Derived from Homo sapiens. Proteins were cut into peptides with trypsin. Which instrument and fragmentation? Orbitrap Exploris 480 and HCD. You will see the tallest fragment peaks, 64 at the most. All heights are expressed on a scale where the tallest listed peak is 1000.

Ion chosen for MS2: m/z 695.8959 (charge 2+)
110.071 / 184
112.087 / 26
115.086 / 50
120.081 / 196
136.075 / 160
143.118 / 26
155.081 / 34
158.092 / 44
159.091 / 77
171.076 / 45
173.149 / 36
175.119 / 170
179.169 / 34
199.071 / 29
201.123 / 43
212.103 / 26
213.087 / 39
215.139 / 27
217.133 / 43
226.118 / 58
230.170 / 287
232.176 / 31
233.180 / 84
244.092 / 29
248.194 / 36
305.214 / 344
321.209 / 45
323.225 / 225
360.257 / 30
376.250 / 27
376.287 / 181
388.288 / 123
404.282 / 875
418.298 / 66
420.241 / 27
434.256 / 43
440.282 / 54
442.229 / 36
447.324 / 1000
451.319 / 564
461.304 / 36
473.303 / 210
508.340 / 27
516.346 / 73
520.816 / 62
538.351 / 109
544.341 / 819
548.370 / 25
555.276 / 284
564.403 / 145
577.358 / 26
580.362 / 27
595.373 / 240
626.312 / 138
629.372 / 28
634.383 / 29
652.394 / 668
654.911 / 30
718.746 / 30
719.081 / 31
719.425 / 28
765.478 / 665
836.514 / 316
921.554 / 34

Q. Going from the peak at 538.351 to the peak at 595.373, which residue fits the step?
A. A residue mass of 57.021, that of glycine (G), matches the observed gap of 57.022.

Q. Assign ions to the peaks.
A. b1 at 404.282, y4 at 652.394, y5 at 765.478, y1 at 451.319, cleaved tag at 305.214, y6 at 836.514, b2 at 555.276, y3 at 595.373, a1 at 376.287, b3 at 626.312, y2 at 538.351, y4-H2O at 634.383, y3-H2O at 577.358

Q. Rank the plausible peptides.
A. {"[TMTpro]-VC[Trioxidation]ALGGSK[TMTpro]": "90%"}

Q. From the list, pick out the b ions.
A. b1, b2 and b3.